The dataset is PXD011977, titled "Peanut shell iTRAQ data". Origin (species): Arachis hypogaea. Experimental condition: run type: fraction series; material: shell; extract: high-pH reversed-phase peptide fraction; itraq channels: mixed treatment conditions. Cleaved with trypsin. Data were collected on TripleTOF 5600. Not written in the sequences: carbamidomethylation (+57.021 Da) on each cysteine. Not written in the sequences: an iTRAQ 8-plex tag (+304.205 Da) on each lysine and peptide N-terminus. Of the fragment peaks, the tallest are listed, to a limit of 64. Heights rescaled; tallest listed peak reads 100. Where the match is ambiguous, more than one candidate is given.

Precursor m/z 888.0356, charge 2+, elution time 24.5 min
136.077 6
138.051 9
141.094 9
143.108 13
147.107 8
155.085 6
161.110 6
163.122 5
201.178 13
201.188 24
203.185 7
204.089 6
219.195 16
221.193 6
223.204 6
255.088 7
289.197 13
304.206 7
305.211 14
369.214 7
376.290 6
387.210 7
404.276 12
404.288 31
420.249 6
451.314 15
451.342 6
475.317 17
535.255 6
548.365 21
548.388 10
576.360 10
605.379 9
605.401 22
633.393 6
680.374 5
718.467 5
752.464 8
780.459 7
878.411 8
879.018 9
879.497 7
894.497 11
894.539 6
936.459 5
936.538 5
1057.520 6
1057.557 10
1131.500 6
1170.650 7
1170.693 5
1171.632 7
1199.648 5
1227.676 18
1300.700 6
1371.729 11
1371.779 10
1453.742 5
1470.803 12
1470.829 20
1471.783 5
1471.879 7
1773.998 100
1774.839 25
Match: VATGFNYLGPK, firm
Modifications: only the fixed ones; Elemental formula: C69[13C]14H131N19[15N]2O21; Precursor mass error: +18.4 ppm; Matched intensity: 31%; Cleavages seen: 10 of 10; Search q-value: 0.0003; Observed mass: 1774.057 Da; Order not shown by the fragments: none
Fragment ions:
m/z 605.401: y3
m/z 548.365: y2
m/z 1227.676: b9
m/z 475.317: b2
m/z 451.314: y1
m/z 305.211: cleaved tag
m/z 404.276: b1
m/z 894.497: b6
m/z 1371.779: y10
m/z 1057.557: b7
m/z 576.360: b3
m/z 879.018: precursor-H2O++
m/z 780.459: b5
m/z 879.497: precursor-NH3++
m/z 1170.650: b8
m/z 633.393: b4
m/z 1300.700: y9
m/z 136.077: immonium Y
m/z 376.290: a1
m/z 718.467: y4